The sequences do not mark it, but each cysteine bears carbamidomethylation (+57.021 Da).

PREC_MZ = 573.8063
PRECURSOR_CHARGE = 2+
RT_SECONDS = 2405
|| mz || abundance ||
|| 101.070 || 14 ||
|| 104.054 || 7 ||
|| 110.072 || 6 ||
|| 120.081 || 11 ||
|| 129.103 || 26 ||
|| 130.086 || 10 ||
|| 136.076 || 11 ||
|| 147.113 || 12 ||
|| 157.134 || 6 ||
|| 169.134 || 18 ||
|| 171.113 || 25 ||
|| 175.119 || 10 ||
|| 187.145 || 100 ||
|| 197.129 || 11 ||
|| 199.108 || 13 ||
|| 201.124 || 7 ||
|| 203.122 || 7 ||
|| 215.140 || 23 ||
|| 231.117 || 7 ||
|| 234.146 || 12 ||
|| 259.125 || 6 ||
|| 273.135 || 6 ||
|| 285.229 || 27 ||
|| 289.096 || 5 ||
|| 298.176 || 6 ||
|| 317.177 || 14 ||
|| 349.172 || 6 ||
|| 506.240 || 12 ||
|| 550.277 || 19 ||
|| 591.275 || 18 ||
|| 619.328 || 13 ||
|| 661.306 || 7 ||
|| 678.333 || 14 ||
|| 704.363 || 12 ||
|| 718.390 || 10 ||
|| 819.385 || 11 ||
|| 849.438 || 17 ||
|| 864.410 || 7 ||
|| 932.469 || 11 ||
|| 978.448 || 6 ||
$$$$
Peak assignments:
104.054,Imm-M
129.103,y1-18
130.086,y1-17
147.113,y1
171.113,a2
199.108,b2
201.124,y2-17
289.096,internal-CAG
298.176,b3
506.240,y5
619.328,y6
718.390,y7
849.438,y8
Rank 1: TPVMVICAGAK (confident, 98%)
Elemental formula: C49H87N13O14S2
Calculated mass: 1145.5937 Da
Bond coverage: 6 of 10
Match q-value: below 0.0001
Source protein: Pseudouridine-5'-phosphate glycosidase (yeiN, A0A0B7GQT0)
Observed mass: 1145.598 Da
Residues whose order the peaks leave open: T1-P2, C7-A10
Likely also present: TIIDIGGQDSK (2+), giving b2 215.140, y2 234.146, y3 349.172, y6 591.275, y7 704.363, y8 819.385, y9 932.469

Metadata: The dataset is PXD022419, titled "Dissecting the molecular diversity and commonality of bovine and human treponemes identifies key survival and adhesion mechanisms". The sample: material: cell pellet. enzyme=trypsin. Spectrometer: Q Exactive.